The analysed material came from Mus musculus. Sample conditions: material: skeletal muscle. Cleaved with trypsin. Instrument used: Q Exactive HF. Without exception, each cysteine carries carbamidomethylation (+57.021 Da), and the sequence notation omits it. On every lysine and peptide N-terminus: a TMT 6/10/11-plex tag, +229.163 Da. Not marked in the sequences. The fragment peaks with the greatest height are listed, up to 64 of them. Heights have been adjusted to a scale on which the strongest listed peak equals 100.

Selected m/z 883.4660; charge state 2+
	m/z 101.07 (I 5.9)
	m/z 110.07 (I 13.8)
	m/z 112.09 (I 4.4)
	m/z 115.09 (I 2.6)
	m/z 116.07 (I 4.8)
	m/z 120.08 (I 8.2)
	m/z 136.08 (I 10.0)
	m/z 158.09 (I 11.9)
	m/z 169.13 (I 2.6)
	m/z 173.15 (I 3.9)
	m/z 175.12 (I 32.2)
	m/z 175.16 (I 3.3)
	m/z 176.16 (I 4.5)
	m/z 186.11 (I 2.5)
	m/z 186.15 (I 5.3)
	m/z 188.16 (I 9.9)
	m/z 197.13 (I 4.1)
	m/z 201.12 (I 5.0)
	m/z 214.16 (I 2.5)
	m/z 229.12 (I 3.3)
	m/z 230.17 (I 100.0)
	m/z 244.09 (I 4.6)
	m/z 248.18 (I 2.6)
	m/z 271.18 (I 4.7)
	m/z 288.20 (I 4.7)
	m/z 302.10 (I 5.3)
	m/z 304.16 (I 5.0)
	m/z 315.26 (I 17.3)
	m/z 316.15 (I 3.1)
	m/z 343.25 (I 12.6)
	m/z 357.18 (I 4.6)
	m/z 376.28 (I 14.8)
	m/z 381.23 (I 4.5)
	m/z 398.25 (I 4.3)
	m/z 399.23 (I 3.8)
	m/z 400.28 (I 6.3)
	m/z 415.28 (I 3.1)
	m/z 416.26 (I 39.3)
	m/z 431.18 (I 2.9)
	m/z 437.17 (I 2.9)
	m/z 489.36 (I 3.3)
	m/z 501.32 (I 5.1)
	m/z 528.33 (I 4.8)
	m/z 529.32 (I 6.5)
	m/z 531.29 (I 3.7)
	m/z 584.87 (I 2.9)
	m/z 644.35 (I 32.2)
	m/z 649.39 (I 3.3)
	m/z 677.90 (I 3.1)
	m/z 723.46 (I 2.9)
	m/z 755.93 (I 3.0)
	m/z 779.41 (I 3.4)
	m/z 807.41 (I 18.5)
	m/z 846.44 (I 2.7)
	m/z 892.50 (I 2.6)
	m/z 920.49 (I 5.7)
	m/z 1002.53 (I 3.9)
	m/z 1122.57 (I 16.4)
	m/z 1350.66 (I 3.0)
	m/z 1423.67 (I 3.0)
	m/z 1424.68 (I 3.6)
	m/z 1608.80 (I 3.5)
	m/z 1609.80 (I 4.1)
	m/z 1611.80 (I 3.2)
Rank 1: IGEDYISDLDQLR (confident)
PTMs: only the fixed ones | Formula: C74[13C]4H125N18[15N]O27 | Calculated mass: 1764.9097 Da | Error: +4.4 ppm | Organism: Mus musculus | Precursor neutral mass: 1764.917 Da
Fragment matches: 101.07 -> Q immonium, 112.09 -> R-NH3 immonium, 136.08 -> Y immonium, 158.09 -> y(1)-NH3+, 175.12 -> y(1)+, 201.12 -> IS internal, 229.12 -> DL internal, 230.17 -> tag ion, 244.09 -> DQ internal, 271.18 -> y(2)-NH3+, 288.20 -> y(2)+, 302.10 -> GED internal, 315.26 -> a(1)+, 316.15 -> ISD internal, 343.25 -> b(1)+, 357.18 -> LDQ internal, 398.25 -> y(3)-H2O+, 399.23 -> y(3)-NH3+, 400.28 -> b(2)+, 416.26 -> y(3)+, 431.18 -> SDLD internal, 501.32 -> a(3)+, 529.32 -> b(3)+, 531.29 -> y(4)+, 644.35 -> b(4)+, 779.41 -> a(5)+, 807.41 -> b(5)+, 846.44 -> y(7)+, 892.50 -> a(6)+, 920.49 -> b(6)+, 1350.66 -> b(10)+, 1423.67 -> y(12)+, 1424.68 -> y(12)+ isotope